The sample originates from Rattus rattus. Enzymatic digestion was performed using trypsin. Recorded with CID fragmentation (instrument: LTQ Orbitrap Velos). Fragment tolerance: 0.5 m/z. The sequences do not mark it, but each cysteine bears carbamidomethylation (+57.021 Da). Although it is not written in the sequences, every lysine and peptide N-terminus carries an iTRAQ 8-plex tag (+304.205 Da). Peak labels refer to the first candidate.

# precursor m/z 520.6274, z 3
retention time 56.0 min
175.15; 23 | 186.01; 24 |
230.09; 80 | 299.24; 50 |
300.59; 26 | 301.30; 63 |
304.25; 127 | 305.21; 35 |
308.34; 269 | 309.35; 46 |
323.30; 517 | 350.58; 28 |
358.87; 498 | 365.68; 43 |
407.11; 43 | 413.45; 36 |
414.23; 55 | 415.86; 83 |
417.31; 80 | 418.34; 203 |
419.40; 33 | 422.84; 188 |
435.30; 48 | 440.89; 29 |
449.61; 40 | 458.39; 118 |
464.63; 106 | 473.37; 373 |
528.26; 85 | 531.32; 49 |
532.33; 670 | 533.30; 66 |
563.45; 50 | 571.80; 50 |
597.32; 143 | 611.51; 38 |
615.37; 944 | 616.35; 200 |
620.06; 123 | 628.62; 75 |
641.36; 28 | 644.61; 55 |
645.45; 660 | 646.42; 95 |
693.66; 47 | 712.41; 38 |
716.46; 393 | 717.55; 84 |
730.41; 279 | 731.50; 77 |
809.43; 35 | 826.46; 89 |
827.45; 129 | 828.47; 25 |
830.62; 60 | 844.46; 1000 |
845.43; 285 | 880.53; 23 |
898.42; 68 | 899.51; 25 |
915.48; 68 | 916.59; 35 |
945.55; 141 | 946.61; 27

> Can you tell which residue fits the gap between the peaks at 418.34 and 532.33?
The observed gap, 113.99, agrees with the residue mass of asparagine (N), 114.04.

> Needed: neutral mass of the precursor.
From (m/z − 1.00728) × 3 we get 1558.860 Da.

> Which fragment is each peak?
175.15 y1 +R; 304.25 y2 +E; 417.31 y3 +I; 615.37 y5 +PT; 308.34 y5++; 730.41 y6 +D; 365.68 y6++; 844.46 y7 +N; 422.84 y7++; 915.48 y8 +A; 458.39 y8++; 571.80 y10++ +NL; 418.34 b1 +L; 532.33 b2 +N; 645.45 b3 +L; 323.30 b3++; 716.46 b4 +A; 358.87 b4++; 830.62 b5 +N; 415.86 b5++; 945.55 b6 +D; 473.37 b6++; 597.32 y5-H2O; 712.41 y6-H2O; 826.46 y7-H2O; 827.45 y7-NH3; 898.42 y8-NH3; 620.06 b9-H2O++; 419.40 b1 isotope; 533.30 b2 isotope; 616.35 y5 isotope; 646.42 b3 isotope; 717.55 b4 isotope; 731.50 y6 isotope; 828.47 y7-NH3 isotope; 845.43 y7 isotope; 899.51 y8-NH3 isotope; 916.59 y8 isotope; 946.61 b6 isotope

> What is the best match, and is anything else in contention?
LNLANDPTIER (99%)

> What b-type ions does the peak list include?
b1, b2, b3, b4, b5 and b6.

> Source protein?
V-type proton ATPase subunit B, brain isoform (Atp6v1b2, P62815, Rattus norvegicus), residues 261 to 271; number of other genes with the same peptide: 2.

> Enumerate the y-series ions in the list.
y1, y2, y3, y5, y6, y7, y8 and y10.